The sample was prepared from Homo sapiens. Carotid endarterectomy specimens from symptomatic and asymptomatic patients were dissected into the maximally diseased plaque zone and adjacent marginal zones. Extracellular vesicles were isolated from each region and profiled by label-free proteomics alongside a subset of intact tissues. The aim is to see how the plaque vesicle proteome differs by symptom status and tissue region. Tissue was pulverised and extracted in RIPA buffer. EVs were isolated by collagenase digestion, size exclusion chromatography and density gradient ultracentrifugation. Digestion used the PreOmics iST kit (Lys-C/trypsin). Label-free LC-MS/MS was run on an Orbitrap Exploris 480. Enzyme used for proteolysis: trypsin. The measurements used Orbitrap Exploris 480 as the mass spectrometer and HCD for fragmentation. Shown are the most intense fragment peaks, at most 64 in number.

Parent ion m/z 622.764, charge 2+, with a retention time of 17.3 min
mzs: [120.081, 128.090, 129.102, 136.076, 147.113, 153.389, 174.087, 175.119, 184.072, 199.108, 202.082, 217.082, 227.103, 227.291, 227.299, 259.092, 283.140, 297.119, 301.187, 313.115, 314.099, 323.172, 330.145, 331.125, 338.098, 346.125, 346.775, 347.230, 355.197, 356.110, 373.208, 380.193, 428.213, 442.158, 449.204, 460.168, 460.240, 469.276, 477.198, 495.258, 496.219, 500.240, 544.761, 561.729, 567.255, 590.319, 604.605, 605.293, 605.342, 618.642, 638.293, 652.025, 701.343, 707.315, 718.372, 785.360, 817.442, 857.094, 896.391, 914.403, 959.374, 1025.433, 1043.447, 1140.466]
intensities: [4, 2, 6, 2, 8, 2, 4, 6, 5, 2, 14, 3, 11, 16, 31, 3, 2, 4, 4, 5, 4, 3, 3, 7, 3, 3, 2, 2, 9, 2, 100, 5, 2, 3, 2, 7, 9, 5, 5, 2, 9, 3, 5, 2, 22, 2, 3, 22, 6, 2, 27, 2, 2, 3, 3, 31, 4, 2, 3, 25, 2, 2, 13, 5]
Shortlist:
- NSEEFAAAM[Dioxidation]SR - high, 85%
- anything else - very low, 15%
Modified residues: dioxidation on M9
Chemical formula: C49H77N15O21S
Bond coverage: 7 of 10
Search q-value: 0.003
Organism: Homo sapiens
Peak identities:
mz,ion
785.36,y7
638.29,y6
914.40,y8
567.26,y5
202.08,b2
1043.45,y9
496.22,y4
460.17,b4
331.13,b3
175.12,y1
313.12,b3-H2O
477.20,int EEFA
184.07,b2-H2O
174.09,a2
120.08,immonium F
314.10,b3-NH3
896.39,y8-H2O
442.16,b4-H2O
346.13,int SEE
1025.43,y9-H2O